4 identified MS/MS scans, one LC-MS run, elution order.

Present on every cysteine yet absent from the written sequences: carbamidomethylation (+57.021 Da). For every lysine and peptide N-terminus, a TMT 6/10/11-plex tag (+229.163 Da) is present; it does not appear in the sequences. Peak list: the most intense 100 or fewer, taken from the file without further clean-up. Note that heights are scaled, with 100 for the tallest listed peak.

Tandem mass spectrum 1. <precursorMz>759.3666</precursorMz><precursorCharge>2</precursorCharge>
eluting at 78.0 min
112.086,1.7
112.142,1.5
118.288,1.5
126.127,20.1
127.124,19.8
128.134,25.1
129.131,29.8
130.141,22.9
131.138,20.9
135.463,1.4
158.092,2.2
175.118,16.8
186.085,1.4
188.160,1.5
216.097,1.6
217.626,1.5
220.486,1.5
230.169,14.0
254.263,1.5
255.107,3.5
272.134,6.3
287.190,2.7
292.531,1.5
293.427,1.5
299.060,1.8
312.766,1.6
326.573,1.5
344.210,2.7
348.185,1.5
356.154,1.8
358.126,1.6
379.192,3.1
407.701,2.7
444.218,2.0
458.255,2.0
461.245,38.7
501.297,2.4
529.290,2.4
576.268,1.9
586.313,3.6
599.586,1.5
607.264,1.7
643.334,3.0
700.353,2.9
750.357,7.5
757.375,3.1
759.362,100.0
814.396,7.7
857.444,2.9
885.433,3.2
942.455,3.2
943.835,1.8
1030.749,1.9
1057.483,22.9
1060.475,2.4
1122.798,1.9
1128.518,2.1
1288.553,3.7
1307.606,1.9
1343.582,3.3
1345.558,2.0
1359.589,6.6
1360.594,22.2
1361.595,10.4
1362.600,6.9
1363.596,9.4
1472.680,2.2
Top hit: GGGGAGGGGGAGDATNR
Conf.: 99%
Modifications: only the fixed ones; Mass error: +0.3 ppm; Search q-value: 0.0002
Assigned peaks:
* 112.086 = immonium R-NH3
* 126.127 = tag reporter
* 127.124 = tag reporter
* 128.134 = tag reporter
* 129.131 = tag reporter
* 130.141 = tag reporter
* 131.138 = tag reporter
* 158.092 = y1-NH3
* 175.118 = y1
* 186.085 = int(GGA)
* 216.097 = int(TN)
* 230.169 = whole tag
* 272.134 = y2-NH3
* 287.190 = b1
* 344.210 = b2
* 444.218 = y4-NH3
* 458.255 = b4
* 461.245 = y4
* 501.297 = a5
* 529.290 = b5
* 576.268 = y5
* 586.313 = b6
* 607.264 = y16-H2O++
* 643.334 = b7
* 700.353 = b8
* 750.357 = precursor-H2O++
* 757.375 = b9
* 759.362 = precursor++
* 814.396 = b10
* 857.444 = a11
* 885.433 = b11
* 942.455 = b12
* 1057.483 = b13
* 1060.475 = y13
* 1128.518 = b14

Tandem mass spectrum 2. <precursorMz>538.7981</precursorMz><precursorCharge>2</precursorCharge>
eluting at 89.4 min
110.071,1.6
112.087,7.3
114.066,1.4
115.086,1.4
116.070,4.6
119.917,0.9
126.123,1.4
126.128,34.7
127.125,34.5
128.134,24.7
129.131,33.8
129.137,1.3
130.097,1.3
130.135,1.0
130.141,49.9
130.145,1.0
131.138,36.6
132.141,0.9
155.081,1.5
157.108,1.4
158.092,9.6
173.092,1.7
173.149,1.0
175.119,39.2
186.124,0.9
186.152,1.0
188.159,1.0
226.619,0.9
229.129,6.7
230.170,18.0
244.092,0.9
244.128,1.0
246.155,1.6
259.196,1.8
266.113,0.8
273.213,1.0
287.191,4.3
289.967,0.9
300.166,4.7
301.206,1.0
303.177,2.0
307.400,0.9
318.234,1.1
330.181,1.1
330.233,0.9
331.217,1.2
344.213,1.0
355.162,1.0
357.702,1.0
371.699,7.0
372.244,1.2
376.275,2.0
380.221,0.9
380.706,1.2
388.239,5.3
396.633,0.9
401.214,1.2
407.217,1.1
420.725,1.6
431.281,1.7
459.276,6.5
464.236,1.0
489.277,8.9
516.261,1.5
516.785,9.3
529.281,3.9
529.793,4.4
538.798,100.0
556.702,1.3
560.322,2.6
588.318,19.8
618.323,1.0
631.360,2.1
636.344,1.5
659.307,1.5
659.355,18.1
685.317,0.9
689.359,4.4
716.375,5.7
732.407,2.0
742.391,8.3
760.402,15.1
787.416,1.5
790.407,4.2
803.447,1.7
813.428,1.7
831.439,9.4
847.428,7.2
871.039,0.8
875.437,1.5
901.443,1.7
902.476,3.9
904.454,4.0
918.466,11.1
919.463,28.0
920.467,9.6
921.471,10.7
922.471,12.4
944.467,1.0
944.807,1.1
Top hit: GTAEATAAR
Conf.: 99%
Modifications: only the fixed ones; Mass error: -0.8 ppm; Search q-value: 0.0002
Assigned peaks:
* 112.087 = immonium R-NH3
* 126.123 = tag reporter
* 126.128 = tag reporter
* 127.125 = tag reporter
* 128.134 = tag reporter
* 129.131 = tag reporter
* 129.137 = tag reporter
* 130.135 = tag reporter
* 130.141 = tag reporter
* 130.145 = tag reporter
* 131.138 = tag reporter
* 132.141 = tag reporter isotope
* 155.081 = int(TA-H2O)
* 157.108 = y1-H2O
* 158.092 = y1-NH3
* 173.092 = int(TA)
* 175.119 = y1
* 229.129 = y2-NH3
* 230.170 = whole tag
* 244.128 = int(ATA)
* 246.155 = y2
* 259.196 = a1
* 287.191 = b1
* 300.166 = y3-NH3
* 388.239 = b2
* 401.214 = y4-NH3
* 431.281 = a3
* 459.276 = b3
* 489.277 = y5
* 529.793 = precursor-H2O++
* 538.798 = precursor++
* 560.322 = a4
* 588.318 = b4
* 618.323 = y6
* 631.360 = a5
* 659.355 = b5
* 689.359 = y7
* 732.407 = a6
* 742.391 = b6-H2O
* 760.402 = b6
* 790.407 = y8
* 803.447 = a7
* 813.428 = b7-H2O
* 831.439 = b7
* 902.476 = b8

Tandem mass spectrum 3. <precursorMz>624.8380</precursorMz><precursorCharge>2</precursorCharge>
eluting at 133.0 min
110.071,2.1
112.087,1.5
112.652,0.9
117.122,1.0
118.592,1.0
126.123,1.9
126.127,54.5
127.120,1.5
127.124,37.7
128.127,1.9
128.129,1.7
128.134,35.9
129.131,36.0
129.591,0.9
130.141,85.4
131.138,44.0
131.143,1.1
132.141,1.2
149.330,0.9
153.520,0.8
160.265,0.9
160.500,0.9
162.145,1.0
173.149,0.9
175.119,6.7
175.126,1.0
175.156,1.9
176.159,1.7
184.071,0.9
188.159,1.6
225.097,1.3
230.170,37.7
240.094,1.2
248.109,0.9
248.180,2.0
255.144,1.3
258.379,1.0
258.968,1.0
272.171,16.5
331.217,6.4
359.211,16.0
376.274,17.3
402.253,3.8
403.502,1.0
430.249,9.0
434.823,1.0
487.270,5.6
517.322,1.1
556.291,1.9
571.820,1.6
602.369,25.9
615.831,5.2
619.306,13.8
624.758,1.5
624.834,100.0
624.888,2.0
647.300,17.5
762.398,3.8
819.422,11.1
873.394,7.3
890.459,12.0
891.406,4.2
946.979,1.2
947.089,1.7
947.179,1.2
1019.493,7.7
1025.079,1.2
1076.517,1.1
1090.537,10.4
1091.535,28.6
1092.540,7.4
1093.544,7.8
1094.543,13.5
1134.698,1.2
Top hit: EAGCPEK
Conf.: 98%
Modifications: only the fixed ones; Mass error: +2.3 ppm; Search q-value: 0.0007
Assigned peaks:
* 126.123 = tag reporter
* 126.127 = tag reporter
* 127.120 = tag reporter
* 127.124 = tag reporter
* 128.127 = tag reporter
* 128.129 = tag reporter
* 128.134 = tag reporter
* 129.131 = tag reporter
* 130.141 = tag reporter
* 131.138 = tag reporter
* 131.143 = tag reporter
* 132.141 = tag reporter isotope
* 230.170 = whole tag
* 331.217 = a1
* 359.211 = b1
* 376.274 = y1
* 402.253 = a2
* 430.249 = b2
* 487.270 = b3
* 602.369 = y3
* 615.831 = precursor-H2O++
* 619.306 = a4
* 624.834 = precursor++
* 647.300 = b4
* 762.398 = y4
* 819.422 = y5
* 873.394 = b6
* 890.459 = y6

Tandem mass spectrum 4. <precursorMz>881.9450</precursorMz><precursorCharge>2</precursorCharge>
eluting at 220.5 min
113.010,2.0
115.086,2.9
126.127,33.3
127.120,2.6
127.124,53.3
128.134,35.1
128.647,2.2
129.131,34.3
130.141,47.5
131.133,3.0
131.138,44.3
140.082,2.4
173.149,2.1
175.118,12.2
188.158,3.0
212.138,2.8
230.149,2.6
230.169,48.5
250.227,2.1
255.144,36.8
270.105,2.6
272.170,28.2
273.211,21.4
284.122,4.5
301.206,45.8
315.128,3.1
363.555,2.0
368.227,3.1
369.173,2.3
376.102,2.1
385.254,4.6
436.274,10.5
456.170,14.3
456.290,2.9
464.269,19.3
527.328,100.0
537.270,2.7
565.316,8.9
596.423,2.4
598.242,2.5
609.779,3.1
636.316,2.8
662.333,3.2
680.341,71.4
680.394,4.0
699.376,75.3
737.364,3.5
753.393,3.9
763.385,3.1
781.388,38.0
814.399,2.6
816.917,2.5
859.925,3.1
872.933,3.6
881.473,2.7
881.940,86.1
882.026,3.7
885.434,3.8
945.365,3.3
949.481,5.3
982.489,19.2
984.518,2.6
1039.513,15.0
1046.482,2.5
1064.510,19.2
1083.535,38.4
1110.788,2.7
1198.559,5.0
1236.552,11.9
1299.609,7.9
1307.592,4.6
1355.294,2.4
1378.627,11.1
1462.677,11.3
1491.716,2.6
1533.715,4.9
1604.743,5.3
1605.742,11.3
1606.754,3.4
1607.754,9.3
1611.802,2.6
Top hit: AYTDTPADGDAALPR
Conf.: 99%
Modifications: only the fixed ones; Mass error: +1.0 ppm; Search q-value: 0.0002
Assigned peaks:
* 126.127 = tag reporter
* 127.120 = tag reporter
* 127.124 = tag reporter
* 128.134 = tag reporter
* 129.131 = tag reporter
* 130.141 = tag reporter
* 131.133 = tag reporter
* 131.138 = tag reporter
* 175.118 = y1
* 230.169 = whole tag
* 255.144 = y2-NH3
* 272.170 = y2
* 273.211 = a1
* 284.122 = int(PAD)
* 301.206 = b1
* 315.128 = int(GDAA)
* 368.227 = y3-NH3
* 385.254 = y3
* 436.274 = a2
* 456.170 = int(PADGD)
* 456.290 = y4
* 464.269 = b2
* 527.328 = y5
* 565.316 = b3
* 662.333 = b4-H2O
* 680.341 = b4
* 699.376 = y7
* 753.393 = a5
* 763.385 = b5-H2O
* 781.388 = b5
* 814.399 = y8
* 872.933 = precursor-H2O++
* 881.940 = precursor++
* 885.434 = y9
* 949.481 = b7
* 982.489 = y10
* 1064.510 = b8
* 1083.535 = y11
* 1198.559 = y12
* 1236.552 = b10
* 1299.609 = y13
* 1307.592 = b11
* 1378.627 = b12
* 1462.677 = y14
* 1491.716 = b13

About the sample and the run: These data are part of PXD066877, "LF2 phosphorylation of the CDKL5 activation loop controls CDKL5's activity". Organism(s): Chlamydomonas reinhardtii. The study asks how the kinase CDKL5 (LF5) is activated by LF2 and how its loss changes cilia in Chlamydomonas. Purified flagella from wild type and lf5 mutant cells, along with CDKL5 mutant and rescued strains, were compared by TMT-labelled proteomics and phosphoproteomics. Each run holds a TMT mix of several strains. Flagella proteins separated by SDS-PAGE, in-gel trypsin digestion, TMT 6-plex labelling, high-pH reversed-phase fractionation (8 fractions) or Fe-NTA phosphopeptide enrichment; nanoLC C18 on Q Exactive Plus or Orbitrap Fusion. Sample conditions: method: TMT 6-plex, Q Exactive Plus. Cleavage enzyme: trypsin. The fragmentation method was HCD.